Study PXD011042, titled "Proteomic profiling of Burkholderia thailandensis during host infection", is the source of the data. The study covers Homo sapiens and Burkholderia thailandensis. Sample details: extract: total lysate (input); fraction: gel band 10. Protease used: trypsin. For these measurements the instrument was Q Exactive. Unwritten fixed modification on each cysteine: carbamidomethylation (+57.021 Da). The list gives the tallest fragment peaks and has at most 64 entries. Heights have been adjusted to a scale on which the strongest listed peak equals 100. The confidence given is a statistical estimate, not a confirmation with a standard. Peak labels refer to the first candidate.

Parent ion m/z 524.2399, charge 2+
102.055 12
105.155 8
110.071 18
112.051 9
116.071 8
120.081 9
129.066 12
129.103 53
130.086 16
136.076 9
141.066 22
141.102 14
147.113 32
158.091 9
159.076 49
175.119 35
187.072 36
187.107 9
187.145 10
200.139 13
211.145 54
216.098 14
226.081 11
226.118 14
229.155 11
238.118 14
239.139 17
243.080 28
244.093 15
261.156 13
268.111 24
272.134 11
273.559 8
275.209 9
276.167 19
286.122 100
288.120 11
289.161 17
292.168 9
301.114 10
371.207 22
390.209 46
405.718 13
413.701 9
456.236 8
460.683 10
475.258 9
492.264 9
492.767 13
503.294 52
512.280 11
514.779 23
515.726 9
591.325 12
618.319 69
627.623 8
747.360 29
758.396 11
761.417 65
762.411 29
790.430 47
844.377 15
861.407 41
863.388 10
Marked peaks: 175.119 -> y1, 289.161 -> y2, 390.209 -> y3, 503.294 -> y4, 618.319 -> y5, 747.360 -> y6, 861.407 -> y7, 187.072 -> b2, 301.114 -> b3, 158.091 -> y1-NH3, 272.134 -> y2-NH3, 844.377 -> y7-NH3, 159.076 -> a2, 515.726 -> precursor-NH3++, 102.055 -> immonium E
First choice: GENEDLTNR (confidence 0.99)
Calculated mass: 1046.4629 Da | Precursor mass error: +2.3 ppm | From protein: Cell division coordinator CpoB (ygbF, A0AAW9CUG4) | Species: Burkholderia thailandensis | Observed mass: 1046.465 Da | Order not shown by the fragments: G1-E2